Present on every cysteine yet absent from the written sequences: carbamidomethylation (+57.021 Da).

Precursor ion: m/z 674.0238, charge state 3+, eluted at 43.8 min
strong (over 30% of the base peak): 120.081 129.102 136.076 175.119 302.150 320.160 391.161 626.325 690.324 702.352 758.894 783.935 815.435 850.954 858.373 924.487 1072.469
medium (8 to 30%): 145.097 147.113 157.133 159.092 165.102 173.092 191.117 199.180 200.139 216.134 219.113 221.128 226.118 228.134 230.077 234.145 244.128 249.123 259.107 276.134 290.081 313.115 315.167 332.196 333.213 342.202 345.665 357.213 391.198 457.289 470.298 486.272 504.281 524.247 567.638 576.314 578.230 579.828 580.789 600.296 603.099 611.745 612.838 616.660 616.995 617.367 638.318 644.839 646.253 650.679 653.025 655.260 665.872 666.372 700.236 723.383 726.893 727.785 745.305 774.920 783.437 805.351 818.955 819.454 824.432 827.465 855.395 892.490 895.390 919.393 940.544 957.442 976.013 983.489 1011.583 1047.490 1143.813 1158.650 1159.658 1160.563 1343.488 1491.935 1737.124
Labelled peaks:
175.119 → y(1)
690.324 → y(6)
345.665 → y(6)++
805.351 → y(7)
919.393 → y(8)
1047.490 → y(9)
524.247 → y(9)++
1160.563 → y(10)
580.789 → y(10)++
644.839 → y(11)++
702.352 → y(12)++
758.894 → y(13)++
815.435 → y(14)++
850.954 → y(15)++
567.638 → y(15)+++
924.487 → y(16)++
616.660 → y(16)+++
173.092 → b(2)
320.160 → b(3)
391.198 → b(4)
504.281 → b(5)
617.367 → b(6)
665.872 → b(12)++
626.325 → y(6)-CH4SO
855.395 → y(8)-CH4SO
983.489 → y(9)-CH4SO
612.838 → y(11)-CH4SO++
726.893 → y(13)-CH4SO++
783.437 → y(14)-CH4SO++
818.955 → y(15)-CH4SO++
892.490 → y(16)-CH4SO++
302.150 → b(3)-H2O
486.272 → b(5)-H2O
145.097 → a(2)
191.117 → int. FA-CO
216.134 → int. DK-CO
219.113 → int. FA
221.128 → int. TF-CO
230.077 → int. ND
244.128 → int. DK
249.123 → int. TF
332.196 → int. FAL
342.202 → int. LID
357.213 → int. IDK
470.298 → int. LIDK
120.081 → F immonium
616.995 → y(16)+++ isotope
666.372 → b(12)++ isotope
783.935 → y(14)-CH4SO++ isotope
819.454 → y(15)-CH4SO++ isotope
First choice: ATFALIDKLKNDPEM(ox)AAR (near certain, 99%)
Mods: oxidation on M15; Molecular formula: C88H146N24O28S; Calculated monoisotopic mass: 2019.0459 Da; Mass error: +1.8 ppm; Bond coverage: 12 of 17; Organism: Escherichia coli; Order not shown by the fragments: A1-T2, P13-A17

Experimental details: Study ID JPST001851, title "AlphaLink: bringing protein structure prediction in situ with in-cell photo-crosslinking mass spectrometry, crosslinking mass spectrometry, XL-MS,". Organism of origin: Escherichia coli. The proteins were cleaved with trypsin. Source instrument: Orbitrap Fusion Lumos.